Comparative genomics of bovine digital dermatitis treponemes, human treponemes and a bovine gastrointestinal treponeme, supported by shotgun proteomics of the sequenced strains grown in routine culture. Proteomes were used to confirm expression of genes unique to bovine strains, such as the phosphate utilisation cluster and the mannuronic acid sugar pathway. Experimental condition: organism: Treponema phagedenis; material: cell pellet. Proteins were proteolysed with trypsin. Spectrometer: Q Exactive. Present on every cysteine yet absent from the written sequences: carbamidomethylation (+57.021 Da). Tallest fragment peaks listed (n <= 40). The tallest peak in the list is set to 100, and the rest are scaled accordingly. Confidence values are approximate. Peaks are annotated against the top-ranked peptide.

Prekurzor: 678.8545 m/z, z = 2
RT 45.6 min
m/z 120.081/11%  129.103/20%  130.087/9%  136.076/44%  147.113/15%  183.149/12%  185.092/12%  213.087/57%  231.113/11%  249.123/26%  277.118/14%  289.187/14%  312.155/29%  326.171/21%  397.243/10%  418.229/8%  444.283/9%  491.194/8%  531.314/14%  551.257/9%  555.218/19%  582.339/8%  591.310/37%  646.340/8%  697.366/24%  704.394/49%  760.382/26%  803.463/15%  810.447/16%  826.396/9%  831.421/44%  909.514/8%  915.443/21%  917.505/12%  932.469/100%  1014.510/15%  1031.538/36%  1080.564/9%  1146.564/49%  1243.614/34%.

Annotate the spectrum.
mz,ion
129.103,y1-H2O+
130.087,y1-NH3+
147.113,y1+
183.149,a2+
185.092,int PD-CO
213.087,int PD
289.187,y3+
312.155,int PDV
326.171,b3+
418.229,y4+
531.314,y5+
646.340,y6+
760.382,y7+
826.396,b8+
831.421,y8+
915.443,y9-NH3+
932.469,y9+
1014.510,y10-NH3+
1031.538,y10+
1146.564,y11+
1243.614,y12+

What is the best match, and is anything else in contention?
LPDVTANDLEAAK
Est. probability: 99%
Other possibilities: none in contention
Likely also present: EFYNVISQQTK (2+, m/z 678.84): b2+ 277.118, y5+ 591.310, y6+ 704.394, y7+ 803.463, y8+ 917.505, y9+ 1080.564